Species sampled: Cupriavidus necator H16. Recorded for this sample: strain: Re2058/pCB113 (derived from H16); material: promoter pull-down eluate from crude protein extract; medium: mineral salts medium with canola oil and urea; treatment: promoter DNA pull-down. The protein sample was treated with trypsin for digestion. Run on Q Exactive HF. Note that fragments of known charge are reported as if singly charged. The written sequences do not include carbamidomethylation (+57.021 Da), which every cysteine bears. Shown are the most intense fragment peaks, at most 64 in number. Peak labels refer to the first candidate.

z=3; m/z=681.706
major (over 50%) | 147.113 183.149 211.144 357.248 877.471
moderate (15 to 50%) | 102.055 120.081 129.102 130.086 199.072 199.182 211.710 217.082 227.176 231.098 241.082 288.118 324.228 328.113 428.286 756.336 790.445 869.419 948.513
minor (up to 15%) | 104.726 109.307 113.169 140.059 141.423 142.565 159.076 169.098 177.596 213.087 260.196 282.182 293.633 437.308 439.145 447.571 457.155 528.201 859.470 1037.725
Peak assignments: 147.113 is y1; 260.196 is y2; 357.248 is y3; 428.286 is y4; 790.445 is y8; 877.471 is y9; 948.513 is y10; 756.336 is b7; 869.419 is b8; 129.102 is y1-H2O; 130.086 is y1-NH3; 859.470 is y9-H2O; 241.082 is b2-H2O; 328.113 is b3-H2O; 457.155 is b4-H2O; 102.055 is a1; 231.098 is a2; 159.076 is int AS; 169.098 is int AP; 183.149 is int PI-CO; 199.072 is int ES-H2O; 199.182 is int II-CO; 211.144 is int PI; 217.082 is int ES; 227.176 is int II; 282.182 is int API; 288.118 is int SEA; 324.228 is int PII; 437.308 is int PIIL; 120.081 is imm(F)
Peptide call: EESEAPIILLASGTGFAPIK
Probability: 90%
Runners-up: none close
Modified residues: none | Bonds covered: 9 of 19 | From protein: 2-Polyprenylphenol hydroxylase (H16_A3024, Q0K7C2) | Protein positions: 207-226 | Organism: Cupriavidus necator